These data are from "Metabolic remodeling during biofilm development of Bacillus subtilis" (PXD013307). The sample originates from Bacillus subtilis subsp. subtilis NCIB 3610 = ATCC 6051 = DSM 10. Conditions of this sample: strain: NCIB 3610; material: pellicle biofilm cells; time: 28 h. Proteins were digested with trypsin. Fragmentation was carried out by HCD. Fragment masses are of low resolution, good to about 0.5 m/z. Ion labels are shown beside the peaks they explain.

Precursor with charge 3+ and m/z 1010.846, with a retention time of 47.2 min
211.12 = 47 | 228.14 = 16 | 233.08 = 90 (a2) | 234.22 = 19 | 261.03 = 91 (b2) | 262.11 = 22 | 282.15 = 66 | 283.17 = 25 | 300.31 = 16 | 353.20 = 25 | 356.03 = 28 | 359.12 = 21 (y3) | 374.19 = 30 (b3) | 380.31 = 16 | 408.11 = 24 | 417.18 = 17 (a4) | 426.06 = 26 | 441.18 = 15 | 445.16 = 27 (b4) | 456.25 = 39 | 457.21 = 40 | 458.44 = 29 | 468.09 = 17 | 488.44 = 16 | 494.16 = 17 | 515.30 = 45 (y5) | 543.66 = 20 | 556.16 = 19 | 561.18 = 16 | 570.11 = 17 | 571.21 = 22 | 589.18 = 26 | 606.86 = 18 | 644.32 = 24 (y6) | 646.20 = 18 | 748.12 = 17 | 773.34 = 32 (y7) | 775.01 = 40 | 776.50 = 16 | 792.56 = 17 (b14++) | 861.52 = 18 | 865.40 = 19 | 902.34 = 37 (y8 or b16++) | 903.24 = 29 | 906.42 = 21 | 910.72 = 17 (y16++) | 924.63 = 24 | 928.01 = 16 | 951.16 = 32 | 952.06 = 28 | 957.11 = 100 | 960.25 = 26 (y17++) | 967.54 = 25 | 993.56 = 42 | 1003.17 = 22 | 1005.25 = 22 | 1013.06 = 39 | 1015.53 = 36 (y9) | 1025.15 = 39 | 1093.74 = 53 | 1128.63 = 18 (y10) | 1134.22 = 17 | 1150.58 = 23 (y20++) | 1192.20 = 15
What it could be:
#1 YPLAADTNHEVSREYGVLIEEEGVALR, probability 99%
PTMs: none
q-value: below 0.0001
Source protein: Putative peroxiredoxin YkuU (ykuU, O34564)
Protein positions: 102-128
Protein's organism: Bacillus subtilis
Measured neutral mass: 3029.516 Da
Order taken from the database: Y1-P2, A5-T7, N8-E10, S12-E14, Y15-V17, I19-E20, G23-V24, A25-R27